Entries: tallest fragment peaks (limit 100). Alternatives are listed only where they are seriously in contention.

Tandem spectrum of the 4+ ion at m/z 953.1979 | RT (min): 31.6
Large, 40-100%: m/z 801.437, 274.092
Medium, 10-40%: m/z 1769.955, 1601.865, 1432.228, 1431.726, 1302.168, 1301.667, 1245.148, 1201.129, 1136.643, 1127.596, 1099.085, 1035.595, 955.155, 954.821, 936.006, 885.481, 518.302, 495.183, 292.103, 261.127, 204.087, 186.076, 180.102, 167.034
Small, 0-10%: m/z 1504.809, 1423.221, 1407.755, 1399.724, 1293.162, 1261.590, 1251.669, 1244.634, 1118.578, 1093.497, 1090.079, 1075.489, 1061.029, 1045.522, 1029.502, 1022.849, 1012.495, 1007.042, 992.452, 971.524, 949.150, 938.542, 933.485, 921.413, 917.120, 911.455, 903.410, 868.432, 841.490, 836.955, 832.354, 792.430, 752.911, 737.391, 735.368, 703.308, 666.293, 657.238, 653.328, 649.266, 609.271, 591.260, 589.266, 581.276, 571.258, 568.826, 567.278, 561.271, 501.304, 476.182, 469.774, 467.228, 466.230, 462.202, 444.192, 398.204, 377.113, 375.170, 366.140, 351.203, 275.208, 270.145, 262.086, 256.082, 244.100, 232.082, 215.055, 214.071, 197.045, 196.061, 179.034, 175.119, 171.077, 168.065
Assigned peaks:
168.07 → HexNAc-2H2O
186.08 → HexNAc-H2O
204.09 → HexNAc
261.13 → b2
262.09 → internal-M[Oxidation]N
270.15 → internal-ATP
274.09 → NeuAc-H2O
275.21 → y2
292.10 → NeuAc
351.20 → internal-PPGV
366.14 → HexHexNAc
375.17 → b3
398.20 → b4-CH4SO
444.19 → b4-H2O
462.20 → b4
466.23 → internal-PPGVD
469.77 → y8++
501.30 → y4
518.30 → y9++
567.28 → internal-PPGVDT
568.83 → y10++
581.28 → a5
591.26 → b5-H2O
609.27 → b5
649.27 → b6-NH3
657.24 → HexHexNAcNeuAc
666.29 → b6
752.91 → y14++
792.43 → y15-H2O++
801.44 → y15++
836.96 → y16++
841.49 → y7
885.48 → y17++
903.41 → b9-H2O
917.12 → y27+++
921.41 → b9
936.01 → y18++
938.54 → y8
954.82 → Y0+++
955.16 → Y0+++ isotope
971.52 → y19++
992.45 → b10
1007.04 → y20++
1029.50 → b11-CH4SO
1035.60 → y9
1075.49 → b11-H2O
1090.08 → y22-H2O++
1093.50 → b11
1099.09 → y22++
1127.60 → y23++
1136.64 → y10
1201.13 → y24++
1251.67 → y11
1261.59 → b13
1293.16 → y26-NH3++
1301.67 → y26++
1302.17 → y26++ isotope
1407.76 → y13
1431.73 → Y0++
1432.23 → Y0++ isotope
1504.81 → y14
1601.87 → y15
1769.96 → y17
Candidate peptides:
1) IM[Oxidation]NSFGPSAATPAPPGVDTPPPSRPEKK and O-linked sugar of composition HexNAc1Hex1NeuAc2 (+947.323 Da), position not fixed by the fragments (prob. 90%)
Precursor neutral mass: 3808.762 Da

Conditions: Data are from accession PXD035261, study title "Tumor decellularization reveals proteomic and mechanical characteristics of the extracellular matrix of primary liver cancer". This one is from Homo sapiens. The protein sample was treated with trypsin for digestion. Note that the data were acquired on Orbitrap Fusion Lumos with HCD fragmentation.